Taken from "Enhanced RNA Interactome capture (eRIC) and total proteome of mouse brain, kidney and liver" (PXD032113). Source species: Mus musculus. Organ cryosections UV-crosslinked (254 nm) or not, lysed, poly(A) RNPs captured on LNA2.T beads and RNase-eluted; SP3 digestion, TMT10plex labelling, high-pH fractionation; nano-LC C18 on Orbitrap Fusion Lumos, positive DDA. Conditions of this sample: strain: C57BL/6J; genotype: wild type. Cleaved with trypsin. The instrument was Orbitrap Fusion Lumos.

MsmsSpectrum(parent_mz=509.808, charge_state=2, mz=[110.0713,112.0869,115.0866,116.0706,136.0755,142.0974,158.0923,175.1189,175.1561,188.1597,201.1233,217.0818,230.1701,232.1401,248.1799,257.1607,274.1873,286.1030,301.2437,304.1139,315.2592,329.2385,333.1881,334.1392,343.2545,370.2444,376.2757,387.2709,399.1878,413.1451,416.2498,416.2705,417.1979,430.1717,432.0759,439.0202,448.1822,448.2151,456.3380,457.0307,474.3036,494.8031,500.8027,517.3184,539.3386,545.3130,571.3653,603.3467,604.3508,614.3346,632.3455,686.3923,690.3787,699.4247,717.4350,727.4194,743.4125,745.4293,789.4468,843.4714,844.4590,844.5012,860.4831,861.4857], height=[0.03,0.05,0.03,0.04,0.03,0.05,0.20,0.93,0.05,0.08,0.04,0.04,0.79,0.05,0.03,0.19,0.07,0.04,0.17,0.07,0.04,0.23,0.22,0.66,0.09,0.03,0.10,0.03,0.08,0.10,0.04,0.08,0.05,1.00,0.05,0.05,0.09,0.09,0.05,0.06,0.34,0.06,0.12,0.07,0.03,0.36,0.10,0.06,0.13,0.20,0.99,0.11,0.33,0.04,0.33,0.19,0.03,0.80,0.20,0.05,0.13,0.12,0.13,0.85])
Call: (tmt)-VSESLVR
Confidence in the match: 0.99
Formula: C41[13C]4H80N11[15N]O14
Monoisotopic mass: 1017.6021 Da
Explained intensity: 59%
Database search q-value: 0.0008
Protein's organism: Mus musculus
Precursor neutral mass: 1017.601 Da
Order not fixed by the main ion series: none
Fragment assignments: 112.0869 is imm(R-NH3); 158.0923 is y1-NH3; 175.1189 is y1; 201.1233 is int(SL); 217.0818 is int(SE); 230.1701 is whole tag; 257.1607 is y2-NH3; 274.1873 is y2; 286.1030 is int(SES-H2O); 301.2437 is a1; 304.1139 is int(SES); 329.2385 is b1; 370.2444 is y3-NH3; 387.2709 is y3; 416.2705 is b2; 417.1979 is int(SESL); 474.3036 is y4; 500.8027 is p-H2O++; 517.3184 is a3; 545.3130 is b3; 603.3467 is y5; 604.3508 is a4; 614.3346 is b4-H2O; 632.3455 is b4; 690.3787 is y6; 717.4350 is a5; 727.4194 is b5-H2O; 745.4293 is b5; 844.5012 is b6